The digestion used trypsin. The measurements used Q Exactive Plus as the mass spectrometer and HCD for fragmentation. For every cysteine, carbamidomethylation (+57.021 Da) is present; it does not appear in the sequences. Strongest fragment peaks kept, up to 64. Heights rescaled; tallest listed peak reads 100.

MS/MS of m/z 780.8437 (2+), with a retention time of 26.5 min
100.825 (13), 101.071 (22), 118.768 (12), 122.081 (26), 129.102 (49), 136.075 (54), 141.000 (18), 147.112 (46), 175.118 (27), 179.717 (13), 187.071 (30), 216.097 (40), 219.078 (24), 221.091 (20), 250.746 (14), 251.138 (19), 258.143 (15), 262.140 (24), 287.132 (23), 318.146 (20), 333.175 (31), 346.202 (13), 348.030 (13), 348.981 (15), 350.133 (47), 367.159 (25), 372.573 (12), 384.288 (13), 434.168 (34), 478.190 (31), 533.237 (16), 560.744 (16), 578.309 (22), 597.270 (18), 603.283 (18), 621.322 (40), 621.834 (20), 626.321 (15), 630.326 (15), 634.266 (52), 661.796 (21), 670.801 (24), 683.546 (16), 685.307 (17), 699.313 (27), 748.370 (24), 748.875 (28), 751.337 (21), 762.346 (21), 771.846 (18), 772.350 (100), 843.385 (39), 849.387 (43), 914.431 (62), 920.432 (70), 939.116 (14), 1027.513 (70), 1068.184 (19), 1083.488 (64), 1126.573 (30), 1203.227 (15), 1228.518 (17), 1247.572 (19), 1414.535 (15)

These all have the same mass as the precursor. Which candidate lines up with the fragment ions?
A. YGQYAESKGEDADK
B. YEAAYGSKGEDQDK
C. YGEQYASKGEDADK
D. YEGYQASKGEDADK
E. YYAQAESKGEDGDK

Option C.

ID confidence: almost certain
Matched peaks:
- y1, 147.112
- y2, 262.140
- y3, 333.175
- y6, 634.266
- y8, 849.387
- y9, 920.432
- y10, 1083.488
- y12²⁺, 670.801
- y13²⁺, 699.313
- b2, 221.091
- b3, 350.133
- b4, 478.190
- b11, 1228.518
- y1-H2O, 129.102
- y10-H2O²⁺, 533.237
- y11-H2O²⁺, 597.270
- y12-H2O²⁺, 661.796
- immonium Q, 101.071
- immonium Y, 136.075
Looks chimeric with: SQAM(ox)VLAASNADHTK, 2+, precursor 780.38. Ions: b2 216.097, b3 287.132, b4 434.168, y7 772.350, y9 914.431, y10 1027.513, y11 1126.573